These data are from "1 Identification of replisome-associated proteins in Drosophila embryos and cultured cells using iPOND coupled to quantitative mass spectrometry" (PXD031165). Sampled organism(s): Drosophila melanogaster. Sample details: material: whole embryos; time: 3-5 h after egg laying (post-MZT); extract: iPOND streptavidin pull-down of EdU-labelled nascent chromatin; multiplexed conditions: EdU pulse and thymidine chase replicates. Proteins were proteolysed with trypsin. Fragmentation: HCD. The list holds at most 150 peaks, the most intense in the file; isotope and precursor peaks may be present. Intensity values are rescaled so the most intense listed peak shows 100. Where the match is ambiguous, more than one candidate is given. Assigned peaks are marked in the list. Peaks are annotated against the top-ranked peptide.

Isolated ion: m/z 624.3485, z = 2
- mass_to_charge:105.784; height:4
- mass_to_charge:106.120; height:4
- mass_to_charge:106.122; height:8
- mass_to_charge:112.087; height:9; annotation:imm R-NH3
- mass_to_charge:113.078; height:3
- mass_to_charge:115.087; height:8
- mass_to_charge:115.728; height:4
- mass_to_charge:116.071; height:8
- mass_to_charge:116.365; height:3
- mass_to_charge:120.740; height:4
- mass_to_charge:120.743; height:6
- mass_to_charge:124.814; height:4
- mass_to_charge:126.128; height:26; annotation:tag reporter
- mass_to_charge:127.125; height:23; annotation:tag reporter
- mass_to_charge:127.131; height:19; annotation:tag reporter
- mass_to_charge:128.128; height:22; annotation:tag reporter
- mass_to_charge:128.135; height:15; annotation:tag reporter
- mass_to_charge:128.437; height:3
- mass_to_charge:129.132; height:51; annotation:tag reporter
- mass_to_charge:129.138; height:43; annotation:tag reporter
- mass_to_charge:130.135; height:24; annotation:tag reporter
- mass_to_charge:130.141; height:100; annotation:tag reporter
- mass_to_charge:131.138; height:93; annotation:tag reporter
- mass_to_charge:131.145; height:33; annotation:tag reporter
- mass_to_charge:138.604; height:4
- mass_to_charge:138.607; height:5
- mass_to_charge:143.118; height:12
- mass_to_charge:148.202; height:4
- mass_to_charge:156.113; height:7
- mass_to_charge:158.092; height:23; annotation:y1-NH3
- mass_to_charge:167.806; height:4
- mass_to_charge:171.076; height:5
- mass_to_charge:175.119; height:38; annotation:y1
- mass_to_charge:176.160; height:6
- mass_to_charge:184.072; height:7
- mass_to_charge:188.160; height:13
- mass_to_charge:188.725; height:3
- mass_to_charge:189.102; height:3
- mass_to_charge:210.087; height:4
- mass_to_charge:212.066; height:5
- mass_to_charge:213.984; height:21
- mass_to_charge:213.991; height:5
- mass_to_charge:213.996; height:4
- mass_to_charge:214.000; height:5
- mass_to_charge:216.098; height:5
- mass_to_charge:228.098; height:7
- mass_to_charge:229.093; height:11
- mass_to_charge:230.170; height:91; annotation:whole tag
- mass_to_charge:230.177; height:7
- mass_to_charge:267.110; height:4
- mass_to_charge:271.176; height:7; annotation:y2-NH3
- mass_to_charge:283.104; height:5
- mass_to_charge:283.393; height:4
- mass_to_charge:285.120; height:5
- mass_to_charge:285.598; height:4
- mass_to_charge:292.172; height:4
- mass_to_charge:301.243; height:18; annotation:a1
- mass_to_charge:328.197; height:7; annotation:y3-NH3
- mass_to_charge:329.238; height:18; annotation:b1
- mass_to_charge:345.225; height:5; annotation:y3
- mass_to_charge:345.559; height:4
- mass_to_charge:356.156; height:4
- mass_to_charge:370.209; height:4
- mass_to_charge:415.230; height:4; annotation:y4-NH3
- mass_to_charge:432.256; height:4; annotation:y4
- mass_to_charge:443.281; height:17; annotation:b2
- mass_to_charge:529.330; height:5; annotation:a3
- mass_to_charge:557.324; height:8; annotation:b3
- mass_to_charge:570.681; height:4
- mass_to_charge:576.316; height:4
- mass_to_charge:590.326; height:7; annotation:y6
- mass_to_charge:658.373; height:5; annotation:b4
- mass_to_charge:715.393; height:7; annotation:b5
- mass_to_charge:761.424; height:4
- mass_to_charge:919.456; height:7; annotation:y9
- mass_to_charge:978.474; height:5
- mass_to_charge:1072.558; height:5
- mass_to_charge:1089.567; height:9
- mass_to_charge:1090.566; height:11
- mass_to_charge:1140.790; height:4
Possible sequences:
  [TMT6plex]-VNNTGTSGLR (confident, 99%)
Modified residues: a TMT 6/10/11-plex tag on the N-terminus | Elemental formula: C48[13C]4H91N16[15N]O18 | Matched intensity: 72% | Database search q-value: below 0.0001 | From protein: Kinesin-like protein subito (sub, Q9V877) | Residues: 387-396 | Organism: Drosophila melanogaster